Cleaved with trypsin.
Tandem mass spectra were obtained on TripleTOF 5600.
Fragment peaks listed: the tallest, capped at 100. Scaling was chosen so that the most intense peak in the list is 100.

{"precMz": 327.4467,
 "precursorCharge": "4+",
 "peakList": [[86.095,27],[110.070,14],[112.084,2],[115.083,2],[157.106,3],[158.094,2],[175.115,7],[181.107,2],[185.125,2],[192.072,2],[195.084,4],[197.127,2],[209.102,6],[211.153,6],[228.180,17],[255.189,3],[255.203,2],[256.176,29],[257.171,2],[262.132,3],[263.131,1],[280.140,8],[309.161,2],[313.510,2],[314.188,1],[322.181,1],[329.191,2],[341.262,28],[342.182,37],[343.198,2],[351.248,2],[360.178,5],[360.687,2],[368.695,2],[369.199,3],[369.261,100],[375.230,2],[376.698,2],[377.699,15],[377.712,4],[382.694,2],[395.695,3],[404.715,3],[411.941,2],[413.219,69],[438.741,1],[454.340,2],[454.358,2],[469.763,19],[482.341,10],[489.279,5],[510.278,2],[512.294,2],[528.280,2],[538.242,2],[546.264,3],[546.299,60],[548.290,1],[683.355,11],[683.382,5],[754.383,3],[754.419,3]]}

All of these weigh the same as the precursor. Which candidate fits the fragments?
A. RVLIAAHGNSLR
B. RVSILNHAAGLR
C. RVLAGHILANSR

RVLIAAHGNSLR, candidate A. b and y ion matches: 13 for A, 1 for B and 4 for C.

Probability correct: 0.99
Peak identities: 86.095: imm. L/I; 110.070: imm. H; 158.094: y1-NH3; 181.107: internal AH-CO; 209.102: internal AH; 228.180: a2; 256.176: b2; 280.140: internal AAH; 313.510: y9^3+; 341.262: a3; 342.182: y6^2+; 351.248: b3-H2O; 368.695: y7-H2O^2+; 369.261: b3; 375.230: y3; 377.699: y7^2+; 413.219: y8^2+; 469.763: y9^2+; 482.341: b4; 489.279: y4; 528.280: y5-H2O; 546.299: y5; 683.355: y6; 754.383: y7